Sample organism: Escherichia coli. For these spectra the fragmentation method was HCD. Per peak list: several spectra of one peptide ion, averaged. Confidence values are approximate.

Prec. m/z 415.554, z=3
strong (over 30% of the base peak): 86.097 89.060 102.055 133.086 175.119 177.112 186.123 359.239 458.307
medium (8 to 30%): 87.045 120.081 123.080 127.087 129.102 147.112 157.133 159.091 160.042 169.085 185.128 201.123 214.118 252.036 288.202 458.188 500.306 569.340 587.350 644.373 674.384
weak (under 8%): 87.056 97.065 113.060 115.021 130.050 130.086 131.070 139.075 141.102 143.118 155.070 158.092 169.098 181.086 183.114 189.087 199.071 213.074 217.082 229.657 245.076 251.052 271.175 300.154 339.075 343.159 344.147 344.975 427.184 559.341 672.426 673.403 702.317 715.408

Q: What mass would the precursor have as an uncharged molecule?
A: Using (m/z − 1.00728) × 3, the mass is 1243.640 Da.

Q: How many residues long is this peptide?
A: 11 residues long.

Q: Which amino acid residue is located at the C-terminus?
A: Residue: arginine (R).

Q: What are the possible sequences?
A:
1. NVEDLSEVALR, probability 99%

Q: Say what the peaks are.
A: Imm-L/I = 86.10, a1 = 87.06, Imm-E = 102.06, internal AL-CO = 157.13, y1-NH3 = 158.09, y1 = 175.12, internal LS-H2O = 183.11, internal AL = 185.13, a2 = 186.12, internal SE-CO = 189.09, internal SE-H2O = 199.07, internal LS = 201.12, b2 = 214.12, internal SE = 217.08, y4²⁺ = 229.66, internal ED = 245.08, y2-NH3 = 271.18, y2 = 288.20, internal EVA = 300.15, b3 = 343.16, internal VED = 344.15, y3 = 359.24, b4 = 458.19, y4 = 458.31, y5-H2O = 569.34, y5 = 587.35, y6 = 674.38

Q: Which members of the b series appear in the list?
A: b2, b3 and b4.

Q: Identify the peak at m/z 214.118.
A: m/z 214.118 represents b2, namely the first 2 residues (NV), charge 1+.

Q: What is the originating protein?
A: L-lactate dehydrogenase (lldD, P33232), residues 38 to 48.